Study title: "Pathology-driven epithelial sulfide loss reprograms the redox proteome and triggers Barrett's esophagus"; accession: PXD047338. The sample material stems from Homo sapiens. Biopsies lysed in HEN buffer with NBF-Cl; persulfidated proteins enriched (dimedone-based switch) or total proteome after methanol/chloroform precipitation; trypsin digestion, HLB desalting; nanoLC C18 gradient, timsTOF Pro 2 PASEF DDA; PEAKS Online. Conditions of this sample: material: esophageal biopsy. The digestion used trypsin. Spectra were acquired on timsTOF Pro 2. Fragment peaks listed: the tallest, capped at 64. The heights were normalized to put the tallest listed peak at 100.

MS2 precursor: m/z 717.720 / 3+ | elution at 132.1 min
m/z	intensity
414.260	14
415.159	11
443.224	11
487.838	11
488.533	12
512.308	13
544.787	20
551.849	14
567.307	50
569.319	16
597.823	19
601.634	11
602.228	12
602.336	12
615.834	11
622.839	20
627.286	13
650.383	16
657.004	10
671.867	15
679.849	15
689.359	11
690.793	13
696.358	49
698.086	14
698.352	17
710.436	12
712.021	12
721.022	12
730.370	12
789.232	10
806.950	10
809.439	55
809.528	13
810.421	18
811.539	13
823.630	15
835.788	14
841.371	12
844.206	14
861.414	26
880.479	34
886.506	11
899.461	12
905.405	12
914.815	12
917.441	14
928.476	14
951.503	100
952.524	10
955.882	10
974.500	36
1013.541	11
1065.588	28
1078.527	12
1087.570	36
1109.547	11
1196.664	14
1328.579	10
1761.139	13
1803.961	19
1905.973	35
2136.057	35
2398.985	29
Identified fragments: 567.31 (y5); 696.36 (y6); 809.44 (y7); 880.48 (y8); 951.50 (y9); 974.50 (b9); 1087.57 (b10); 671.87 (b13^2); 443.22 (b8-H2O^2)
ID: GLKNVFDEAILAALEPPEPK 90%
Modifications: none; Monoisotopic mass: 2150.1623 Da; Intensity explained: 32%; Bond coverage: 7 of 19; Source protein: Cell division control protein 42 homolog (CDC42, P60953); Protein positions: 164-183; Neutral mass: 2150.138 Da; Stretches of unproven order: G1-A9, P16-K20